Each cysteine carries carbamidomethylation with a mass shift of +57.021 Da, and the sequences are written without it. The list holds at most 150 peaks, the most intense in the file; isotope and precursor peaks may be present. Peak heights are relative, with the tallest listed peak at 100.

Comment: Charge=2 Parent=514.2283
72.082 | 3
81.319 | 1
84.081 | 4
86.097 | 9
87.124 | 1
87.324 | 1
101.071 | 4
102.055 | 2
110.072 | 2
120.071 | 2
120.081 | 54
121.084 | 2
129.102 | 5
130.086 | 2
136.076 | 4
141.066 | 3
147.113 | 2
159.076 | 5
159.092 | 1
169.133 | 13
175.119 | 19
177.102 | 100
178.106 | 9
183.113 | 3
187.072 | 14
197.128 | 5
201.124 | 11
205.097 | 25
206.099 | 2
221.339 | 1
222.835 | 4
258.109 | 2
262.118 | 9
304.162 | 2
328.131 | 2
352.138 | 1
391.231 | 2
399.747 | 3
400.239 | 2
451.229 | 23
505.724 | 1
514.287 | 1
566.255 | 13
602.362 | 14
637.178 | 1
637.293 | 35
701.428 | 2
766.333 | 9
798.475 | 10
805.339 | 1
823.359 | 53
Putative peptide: GFGEADFER
ID confidence: 99%
Chemical formula: C45H62N12O16
Calculated monoisotopic mass: 1026.4407 Da
Precursor error: +1.3 ppm
Explained intensity: 76%
Backbone bonds with an ion: 7 of 8
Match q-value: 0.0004
Organism: Verticillium dahliae
Order taken from the database: G1-F2
Labelled peaks: 102.055: imm E, 120.081: imm F, 121.084: imm F iso1, 159.076: internal GE-CO, 175.119: y1, 177.102: a2, 178.106: a2 iso1, 187.072: internal GE, 205.097: b2, 206.099: b2 iso1, 258.109: internal GEA, 262.118: b3, 304.162: y2, 451.229: y3, 566.255: y4, 637.293: y5, 766.333: y6, 805.339: y7-H2O, 823.359: y7

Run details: The sample material stems from Verticillium dahliae JR2. Mycelia grown 2 days in simulated xylem medium in light; GFP-trap pull-down; chloroform-methanol extraction; trypsin digestion with RapiGest; StageTip cleanup; LC-MS/MS on Q Exactive HF (HCD); MaxQuant/Perseus label-free analysis. Sample conditions: strain: JR2; material: mycelium; medium: simulated xylem medium; time: 2 days; extract: GFP pull-down eluate. Cleaved with trypsin. The instrument in this experiment was Q Exactive HF. Charge deconvolution was applied to those fragments whose charge was readable.